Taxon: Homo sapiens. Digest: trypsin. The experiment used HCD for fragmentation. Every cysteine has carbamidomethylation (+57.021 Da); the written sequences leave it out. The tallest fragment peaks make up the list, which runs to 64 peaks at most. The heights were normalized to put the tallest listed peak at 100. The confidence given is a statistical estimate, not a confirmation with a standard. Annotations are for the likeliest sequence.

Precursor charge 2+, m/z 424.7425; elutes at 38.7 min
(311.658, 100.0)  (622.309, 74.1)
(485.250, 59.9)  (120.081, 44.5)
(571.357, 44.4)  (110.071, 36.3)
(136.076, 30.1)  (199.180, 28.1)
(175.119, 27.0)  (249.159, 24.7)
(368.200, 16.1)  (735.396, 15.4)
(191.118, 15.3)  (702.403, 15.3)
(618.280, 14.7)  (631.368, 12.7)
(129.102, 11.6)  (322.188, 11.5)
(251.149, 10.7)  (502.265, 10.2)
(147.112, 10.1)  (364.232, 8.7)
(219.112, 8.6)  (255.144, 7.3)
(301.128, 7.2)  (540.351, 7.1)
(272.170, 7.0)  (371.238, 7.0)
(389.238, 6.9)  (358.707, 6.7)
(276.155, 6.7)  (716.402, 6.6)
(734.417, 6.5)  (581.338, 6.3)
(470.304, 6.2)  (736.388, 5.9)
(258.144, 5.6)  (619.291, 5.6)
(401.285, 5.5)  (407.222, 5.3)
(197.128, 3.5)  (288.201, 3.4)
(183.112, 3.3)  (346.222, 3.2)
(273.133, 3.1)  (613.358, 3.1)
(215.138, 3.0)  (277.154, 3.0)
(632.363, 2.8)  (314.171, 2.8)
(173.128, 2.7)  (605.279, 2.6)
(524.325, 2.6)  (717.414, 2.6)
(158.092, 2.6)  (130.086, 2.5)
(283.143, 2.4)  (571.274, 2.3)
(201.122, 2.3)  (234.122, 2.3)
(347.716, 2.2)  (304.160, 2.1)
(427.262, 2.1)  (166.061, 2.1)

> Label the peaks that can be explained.
175.119 [y1]; 322.188 [y2]; 485.250 [y3]; 622.309 [y4]; 311.658 [y4++]; 735.396 [y5]; 368.200 [y5++]; 364.232 [b3]; 158.092 [y1-NH3]; 605.279 [y4-NH3]; 346.222 [b3-H2O]; 255.144 [b4-H2O++]; 199.180 [a2]; 251.149 [int(LH)]; 273.133 [int(HY-CO)]; 301.128 [int(HY)]; 110.071 [H immonium]; 120.081 [F immonium]; 136.076 [Y immonium]

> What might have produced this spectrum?
LLHYFR (confidence 0.98)

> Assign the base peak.
The ion y4++ accounts for m/z 311.658: the last 4 residues (HYFR), charge 2+.

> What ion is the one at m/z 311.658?
m/z: 311.658 | Ion: y4++ | Description: the last 4 residues (HYFR), charge 2+

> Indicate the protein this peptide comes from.
GATOR1 complex protein NPRL3 (NPRL3, Q12980), residues 516 to 521.